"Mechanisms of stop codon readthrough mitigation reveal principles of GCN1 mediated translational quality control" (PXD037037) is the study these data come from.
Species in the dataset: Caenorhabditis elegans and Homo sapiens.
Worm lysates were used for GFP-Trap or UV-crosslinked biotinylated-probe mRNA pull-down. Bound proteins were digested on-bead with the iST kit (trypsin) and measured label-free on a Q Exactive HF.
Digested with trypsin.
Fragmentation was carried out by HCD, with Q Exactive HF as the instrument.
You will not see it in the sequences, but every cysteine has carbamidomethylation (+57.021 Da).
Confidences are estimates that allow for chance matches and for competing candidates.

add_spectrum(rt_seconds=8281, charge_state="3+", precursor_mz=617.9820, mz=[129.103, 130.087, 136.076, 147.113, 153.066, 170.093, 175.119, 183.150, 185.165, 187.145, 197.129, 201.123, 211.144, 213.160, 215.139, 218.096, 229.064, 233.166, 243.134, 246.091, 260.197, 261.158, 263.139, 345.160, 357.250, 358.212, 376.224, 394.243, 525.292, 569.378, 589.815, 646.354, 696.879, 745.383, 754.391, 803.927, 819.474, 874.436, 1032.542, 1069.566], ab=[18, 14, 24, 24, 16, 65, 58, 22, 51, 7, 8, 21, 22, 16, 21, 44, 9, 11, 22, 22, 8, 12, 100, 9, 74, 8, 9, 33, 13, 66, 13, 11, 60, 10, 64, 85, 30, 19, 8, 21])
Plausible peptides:
1. NMVDTLEFDRLTLER - 99%
Chemical formula: C79H130N22O27S
Calculated mass: 1850.9196 Da
Bonds covered: 8 of 14
Observed mass: 1850.924 Da
Order not fixed by the main ion series: N1-M2, F8-D9, R10-E14
Assignments:
175.12 → y1
394.24 → y6^2
525.29 → y8^2
589.82 → y9^2
646.35 → y10^2
696.88 → y11^2
754.39 → y12^2
803.93 → y13^2
246.09 → b2
345.16 → b3
1032.54 → y8-17
745.38 → y12-18^2
229.06 → b2-17
218.10 → a2